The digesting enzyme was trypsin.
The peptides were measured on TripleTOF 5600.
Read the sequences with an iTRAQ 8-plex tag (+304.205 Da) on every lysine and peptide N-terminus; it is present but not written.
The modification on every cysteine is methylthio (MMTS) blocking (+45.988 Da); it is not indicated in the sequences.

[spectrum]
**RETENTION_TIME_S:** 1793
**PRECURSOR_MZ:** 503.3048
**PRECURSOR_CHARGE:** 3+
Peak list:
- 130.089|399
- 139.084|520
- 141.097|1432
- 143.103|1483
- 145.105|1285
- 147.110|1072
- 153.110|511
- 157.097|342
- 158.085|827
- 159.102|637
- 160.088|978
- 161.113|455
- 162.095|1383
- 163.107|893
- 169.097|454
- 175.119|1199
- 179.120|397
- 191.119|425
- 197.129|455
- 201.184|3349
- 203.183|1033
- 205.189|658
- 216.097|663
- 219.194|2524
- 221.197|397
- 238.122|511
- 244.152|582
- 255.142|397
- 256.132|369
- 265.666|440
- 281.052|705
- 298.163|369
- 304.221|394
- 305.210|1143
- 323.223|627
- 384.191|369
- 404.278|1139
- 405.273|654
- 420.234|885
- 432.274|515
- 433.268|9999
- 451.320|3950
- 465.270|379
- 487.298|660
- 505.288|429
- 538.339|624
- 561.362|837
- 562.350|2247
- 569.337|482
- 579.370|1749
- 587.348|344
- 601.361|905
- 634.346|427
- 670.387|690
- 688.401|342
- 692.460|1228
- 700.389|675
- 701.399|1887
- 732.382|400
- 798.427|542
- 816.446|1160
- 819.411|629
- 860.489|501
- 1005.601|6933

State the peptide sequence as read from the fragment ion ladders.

Precursor (3+) at m/z 503.3048: neutral mass 1506.893 Da.

y ions in order from the C-terminus, measured from water plus a proton (19.018):
y1 451.320: +432.302 = K(+304.21)
y2 579.370: +128.050 = Q
y3 692.460: +113.090 = L/I
Beyond the last y ion, up to the whole peptide (MH+): 815.44 = a stretch of undetermined residues

b series, N-terminal end first, starting from the mass of a proton (1.007):
b1 433.268: +432.261 = Q with the terminal +304.21
b3 601.361: +168.093 = possibly A + P (order not shown)
b4 688.401: +87.040 = S
b5 816.446: +128.045 = Q
End of the b ladder to MH+ - H2O: 673.44 = a stretch of undetermined residues

Reading, N- to C-terminus: Q<gap 168.093>SQLQK (unresolved stretches are given as masses). Read L as L or I.

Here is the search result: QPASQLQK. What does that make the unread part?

PA accounts for the 168.093 gap (calc. 168.090).
Calculated mass 1506.898 Da; observed 1506.893 Da.

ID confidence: very strong, 99%
Labelled peaks: b1 (433.268); y1 (451.320); y2-17 (562.350); y2 (579.370); y3 (692.460); b5 (816.446); intact tag (305.210); b3 (601.361); y2-18 (561.362); b4-18 (670.387); a1 (405.273); b5-18 (798.427); b4 (688.401)